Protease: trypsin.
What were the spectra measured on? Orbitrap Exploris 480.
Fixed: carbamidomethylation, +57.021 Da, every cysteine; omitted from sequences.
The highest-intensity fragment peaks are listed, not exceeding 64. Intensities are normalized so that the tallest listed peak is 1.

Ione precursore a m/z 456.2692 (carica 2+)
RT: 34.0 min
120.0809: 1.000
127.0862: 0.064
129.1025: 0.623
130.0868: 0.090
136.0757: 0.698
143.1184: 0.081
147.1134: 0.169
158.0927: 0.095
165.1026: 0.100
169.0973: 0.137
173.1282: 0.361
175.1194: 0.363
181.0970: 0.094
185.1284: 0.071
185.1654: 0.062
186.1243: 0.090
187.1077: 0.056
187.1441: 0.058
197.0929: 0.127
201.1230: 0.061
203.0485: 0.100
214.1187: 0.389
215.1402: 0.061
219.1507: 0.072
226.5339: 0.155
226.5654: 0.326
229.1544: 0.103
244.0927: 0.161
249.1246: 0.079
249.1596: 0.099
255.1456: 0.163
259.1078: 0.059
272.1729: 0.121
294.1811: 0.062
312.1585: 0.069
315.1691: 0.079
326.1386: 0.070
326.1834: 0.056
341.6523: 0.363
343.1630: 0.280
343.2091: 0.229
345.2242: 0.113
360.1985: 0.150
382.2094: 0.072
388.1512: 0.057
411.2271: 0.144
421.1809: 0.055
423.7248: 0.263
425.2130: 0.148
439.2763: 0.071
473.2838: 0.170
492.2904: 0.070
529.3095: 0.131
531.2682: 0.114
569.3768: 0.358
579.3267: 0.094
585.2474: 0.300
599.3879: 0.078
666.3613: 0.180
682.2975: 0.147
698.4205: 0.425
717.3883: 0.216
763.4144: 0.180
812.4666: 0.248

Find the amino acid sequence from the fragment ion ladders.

The neutral mass is 910.524 Da for the 2+ precursor at m/z 456.2692.

Reading from the C-terminal end, the y series starts at water plus a proton (19.018):
y1 175.1194: +156.1016 = R
y2 272.1729: +97.0535 = P
y3 343.2091: +71.0362 = A
y5 569.3768: +226.1677 = perhaps L/I + L/I
y6 698.4205: +129.0437 = E
y7 812.4666: +114.0461 = N
From: last y ion; to: whole peptide (MH+); difference: 99.06 = V

In the b series, reading runs from the N-terminus and begins at a proton (1.007):
b2 214.1187: +213.1114 = possibly G + R, or N + V
b3 343.1630: +129.0443 = E

Combined: VNE<226.1677>APR. These steps give only the mass of each gap.

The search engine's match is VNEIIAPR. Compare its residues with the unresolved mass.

226.1677: II, 226.168 by calculation
Peptide mass: 910.524 Da (calculated).

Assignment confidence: secure, 99%
Peak annotations:
175.12  y1
272.17  y2
343.21  y3
569.38  y5
698.42  y6
812.47  y7
214.12  b2
343.16  b3
158.09  y1-NH3
255.15  y2-NH3
326.18  y3-NH3
197.09  b2-NH3
326.14  b3-NH3
186.12  a2
315.17  a3